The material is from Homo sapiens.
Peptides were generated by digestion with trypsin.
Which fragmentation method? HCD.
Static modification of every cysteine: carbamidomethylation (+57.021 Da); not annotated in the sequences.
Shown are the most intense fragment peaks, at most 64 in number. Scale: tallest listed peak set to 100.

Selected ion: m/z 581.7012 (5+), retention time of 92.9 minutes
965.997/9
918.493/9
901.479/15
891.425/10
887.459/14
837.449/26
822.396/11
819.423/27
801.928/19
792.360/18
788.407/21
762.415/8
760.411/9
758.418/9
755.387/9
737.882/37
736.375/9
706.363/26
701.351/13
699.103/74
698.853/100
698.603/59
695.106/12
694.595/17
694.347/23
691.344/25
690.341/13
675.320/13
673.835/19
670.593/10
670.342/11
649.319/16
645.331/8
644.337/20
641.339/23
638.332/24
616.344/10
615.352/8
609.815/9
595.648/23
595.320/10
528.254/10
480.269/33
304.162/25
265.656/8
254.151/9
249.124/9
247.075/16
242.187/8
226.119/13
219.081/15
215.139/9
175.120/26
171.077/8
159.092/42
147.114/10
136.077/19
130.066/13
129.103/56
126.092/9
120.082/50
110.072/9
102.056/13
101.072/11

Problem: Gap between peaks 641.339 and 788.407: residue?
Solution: It works out to 147.068, which fits phenylalanine (F) (residue mass 147.068).

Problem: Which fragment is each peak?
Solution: {"101.072": "Q immonium", "102.056": "E immonium", "120.082": "F immonium", "159.092": "W immonium", "175.120": "y1", "304.162": "y2", "480.269": "y7++", "528.254": "internal NREQ", "641.339": "b5", "644.337": "y15+++", "649.319": "b15+++", "673.835": "y10++", "690.341": "y5", "706.363": "y16+++", "737.882": "y11++", "755.387": "y17+++", "760.411": "a6", "788.407": "b6", "801.928": "y12++", "837.449": "y13++", "901.479": "y14++", "965.997": "y15++"}

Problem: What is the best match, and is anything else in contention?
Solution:
- INREQFWEQAKKEEELRKEEER | 99%